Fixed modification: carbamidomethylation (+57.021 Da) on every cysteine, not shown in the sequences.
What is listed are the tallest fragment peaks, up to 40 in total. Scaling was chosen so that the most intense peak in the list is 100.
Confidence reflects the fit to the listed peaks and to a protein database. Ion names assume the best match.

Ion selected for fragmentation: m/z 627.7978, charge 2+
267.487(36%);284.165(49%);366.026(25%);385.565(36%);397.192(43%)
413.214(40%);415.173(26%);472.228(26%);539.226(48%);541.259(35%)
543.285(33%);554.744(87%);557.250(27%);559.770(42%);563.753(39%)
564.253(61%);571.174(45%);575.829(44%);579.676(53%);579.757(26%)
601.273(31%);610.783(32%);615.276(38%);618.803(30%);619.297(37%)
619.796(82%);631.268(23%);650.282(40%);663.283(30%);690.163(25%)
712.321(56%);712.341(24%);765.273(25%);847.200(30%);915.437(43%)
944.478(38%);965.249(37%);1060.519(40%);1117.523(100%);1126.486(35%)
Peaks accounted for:
| m/z | ion |
|---|---|
| 413.214 | y3 |
| 615.276 | y5 |
| 712.321 | y6 |
| 1060.519 | y9 |
| 1117.523 | y10 |
| 415.173 | b4 |
| 554.744 | b10++ |
| 618.803 | p-H2O++ |
Likeliest peptide: HGGYKPSDEHK (0.99)
Modified residues: none
Elemental formula: C54H79N17O18
Monoisotopic mass: 1253.5789 Da
Precursor error: +1.7 ppm
Share of listed intensity explained: 26%
Backbone bonds with an ion: 7 of 10
Species: Homo sapiens
Neutral mass: 1253.581 Da
Residues whose order the peaks leave open: G3-Y4, S7-D8, E9-H10

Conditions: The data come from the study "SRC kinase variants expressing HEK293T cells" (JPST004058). In terms of species, the sample is from Homo sapiens. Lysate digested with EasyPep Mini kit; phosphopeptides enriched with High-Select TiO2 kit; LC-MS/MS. Experimental condition: strain: HEK293T; material: cell lysate; extract: TiO2 phosphopeptide enrichment. Protein cleavage by trypsin.